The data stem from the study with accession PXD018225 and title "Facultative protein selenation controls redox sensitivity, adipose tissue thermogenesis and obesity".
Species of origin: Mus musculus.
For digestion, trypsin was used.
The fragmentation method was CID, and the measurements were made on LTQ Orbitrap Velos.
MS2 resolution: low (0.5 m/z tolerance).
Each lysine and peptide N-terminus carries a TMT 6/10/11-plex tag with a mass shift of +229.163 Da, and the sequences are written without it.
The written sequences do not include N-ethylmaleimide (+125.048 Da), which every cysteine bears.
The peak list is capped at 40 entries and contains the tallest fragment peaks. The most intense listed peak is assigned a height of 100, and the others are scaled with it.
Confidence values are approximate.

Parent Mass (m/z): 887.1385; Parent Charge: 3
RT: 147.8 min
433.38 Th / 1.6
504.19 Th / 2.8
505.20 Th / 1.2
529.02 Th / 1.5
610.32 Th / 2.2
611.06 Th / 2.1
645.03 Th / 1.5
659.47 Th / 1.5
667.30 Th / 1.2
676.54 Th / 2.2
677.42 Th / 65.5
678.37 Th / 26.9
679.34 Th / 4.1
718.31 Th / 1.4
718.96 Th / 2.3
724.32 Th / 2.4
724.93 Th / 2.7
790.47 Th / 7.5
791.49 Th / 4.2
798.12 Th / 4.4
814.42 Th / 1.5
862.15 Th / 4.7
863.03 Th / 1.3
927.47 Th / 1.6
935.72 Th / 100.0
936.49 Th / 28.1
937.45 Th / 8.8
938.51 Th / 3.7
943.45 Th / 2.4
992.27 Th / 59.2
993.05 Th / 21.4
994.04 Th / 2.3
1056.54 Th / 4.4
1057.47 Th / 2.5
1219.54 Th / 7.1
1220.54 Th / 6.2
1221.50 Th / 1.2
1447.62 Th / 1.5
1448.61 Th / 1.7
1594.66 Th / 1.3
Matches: {"ALADDVELYCFQFLPFGK": "99%"}
PTMs: only the fixed ones
Chemical formula: C121[13C]8H189N23[15N]2O33S
Monoisotopic mass: 2658.3809 Da
Precursor mass error: +4.8 ppm
Matched intensity: 76%
Protein's organism: Mus musculus
Order not shown by the fragments: A1-V6, P15-K18
Peaks accounted for:
677.42	y4
790.47	y5
814.42	b6
943.45	b7
1056.54	b8
1219.54	b9
610.32	b9++
1447.62	b10
724.32	b10++
1594.66	b11
798.12	b11++
862.15	b12++
935.72	b13++
992.27	b14++
678.37	y4 isotope
791.49	y5 isotope
1057.47	b8 isotope
1220.54	b9 isotope